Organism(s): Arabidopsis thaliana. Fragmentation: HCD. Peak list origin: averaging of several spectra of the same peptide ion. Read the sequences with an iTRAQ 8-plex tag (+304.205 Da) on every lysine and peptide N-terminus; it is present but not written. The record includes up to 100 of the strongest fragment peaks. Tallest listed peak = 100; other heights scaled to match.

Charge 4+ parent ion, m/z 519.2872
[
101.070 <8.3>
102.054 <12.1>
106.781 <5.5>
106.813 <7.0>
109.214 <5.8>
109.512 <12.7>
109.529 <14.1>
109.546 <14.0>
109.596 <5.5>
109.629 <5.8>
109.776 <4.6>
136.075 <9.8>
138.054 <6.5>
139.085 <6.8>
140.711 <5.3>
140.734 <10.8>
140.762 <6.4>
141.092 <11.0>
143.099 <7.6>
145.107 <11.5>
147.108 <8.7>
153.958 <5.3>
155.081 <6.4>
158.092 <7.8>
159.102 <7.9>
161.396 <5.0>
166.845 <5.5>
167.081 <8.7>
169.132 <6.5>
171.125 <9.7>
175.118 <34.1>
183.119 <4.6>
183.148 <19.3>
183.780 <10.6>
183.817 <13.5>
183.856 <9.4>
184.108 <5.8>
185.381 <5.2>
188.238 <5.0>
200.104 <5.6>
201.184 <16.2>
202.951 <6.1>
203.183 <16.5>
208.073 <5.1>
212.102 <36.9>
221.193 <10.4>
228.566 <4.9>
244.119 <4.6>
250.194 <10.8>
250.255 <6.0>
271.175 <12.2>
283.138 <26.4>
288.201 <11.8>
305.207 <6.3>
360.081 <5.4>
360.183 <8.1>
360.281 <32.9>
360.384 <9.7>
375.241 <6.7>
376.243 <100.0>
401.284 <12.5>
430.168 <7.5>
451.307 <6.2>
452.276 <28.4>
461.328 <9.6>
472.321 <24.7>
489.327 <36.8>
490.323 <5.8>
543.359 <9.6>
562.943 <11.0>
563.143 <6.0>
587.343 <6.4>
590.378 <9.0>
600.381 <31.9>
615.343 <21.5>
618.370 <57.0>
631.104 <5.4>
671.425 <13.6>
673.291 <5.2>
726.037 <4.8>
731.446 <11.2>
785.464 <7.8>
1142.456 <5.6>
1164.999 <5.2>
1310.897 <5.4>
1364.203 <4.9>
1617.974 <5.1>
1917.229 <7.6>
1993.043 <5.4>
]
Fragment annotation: 175.118 -> y1 | 288.201 -> y2 | 401.284 -> y3 | 472.321 -> y4 | 543.359 -> y5 | 600.381 -> y6 | 671.425 -> y7 | 785.464 -> y8 | 376.243 -> b1 | 489.327 -> b2 | 618.370 -> b3 | 731.446 -> b4 | 158.092 -> y1-NH3 | 271.175 -> y2-NH3 | 461.328 -> a2 | 590.378 -> a3 | 200.104 -> int AGA | 283.138 -> int PNA | 430.168 -> int PNAM(+15.99) | 102.054 -> imm(E) | 305.207 -> cleaved tag | 490.323 -> b2 13C
Putative IDs:
1) AIELPNAM(+15.99)ENAGAALIR - 99%
PTMs: oxidation on M8
Formula: C82[13C]7H152N25[15N]O28S
Explained intensity: 43%
Bond coverage: 12 of 16
From protein: Chaperonin 60 subunit alpha 1, chloroplastic (CPN60A1, P21238)
Location: 103-119
Residues the ladder does not order: P5-E9